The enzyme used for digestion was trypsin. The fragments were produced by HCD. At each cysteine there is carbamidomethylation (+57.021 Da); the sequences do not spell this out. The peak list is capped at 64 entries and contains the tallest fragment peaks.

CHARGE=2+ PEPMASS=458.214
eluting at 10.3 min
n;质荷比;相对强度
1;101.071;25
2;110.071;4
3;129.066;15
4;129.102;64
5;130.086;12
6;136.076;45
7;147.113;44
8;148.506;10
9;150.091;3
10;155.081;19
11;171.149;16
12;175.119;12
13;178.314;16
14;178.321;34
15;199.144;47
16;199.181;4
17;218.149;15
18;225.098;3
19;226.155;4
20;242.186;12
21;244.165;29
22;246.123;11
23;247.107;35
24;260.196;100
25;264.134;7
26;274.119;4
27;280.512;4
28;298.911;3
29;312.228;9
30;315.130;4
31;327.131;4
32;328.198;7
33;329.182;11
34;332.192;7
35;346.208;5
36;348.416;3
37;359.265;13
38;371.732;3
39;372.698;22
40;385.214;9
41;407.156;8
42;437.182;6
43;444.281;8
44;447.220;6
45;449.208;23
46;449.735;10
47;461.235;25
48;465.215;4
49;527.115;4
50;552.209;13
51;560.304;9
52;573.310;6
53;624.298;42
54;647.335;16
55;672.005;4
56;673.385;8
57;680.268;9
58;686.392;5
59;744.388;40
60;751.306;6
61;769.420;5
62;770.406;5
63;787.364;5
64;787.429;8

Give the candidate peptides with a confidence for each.
QYYDQAK
Estimated probability: 0.99
Runners-up: none close

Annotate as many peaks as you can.
147.113 (y1 +K), 218.149 (y2 +A), 346.208 (y3 +Q), 461.235 (y4 +D), 624.298 (y5 +Y), 787.364 (y6 +Y), 129.102 (y1-H2O), 130.086 (y1-NH3), 328.198 (y3-H2O), 329.182 (y3-NH3), 274.119 (b2-H2O), 437.182 (b3-H2O), 552.209 (b4-H2O), 680.268 (b5-H2O), 751.306 (b6-H2O), 101.071 (a1), 264.134 (a2), 449.208 (p-H2O++), 315.130 (internal-DQA), 407.156 (internal-YDQ), 136.076 (imm. Y)

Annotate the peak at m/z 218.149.
The m/z 218.149 peak is y2, meaning the last 2 residues (AK), charge 1+.

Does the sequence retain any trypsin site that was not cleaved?
Zero missed sites.

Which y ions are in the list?
y1, y2, y3, y4, y5 and y6.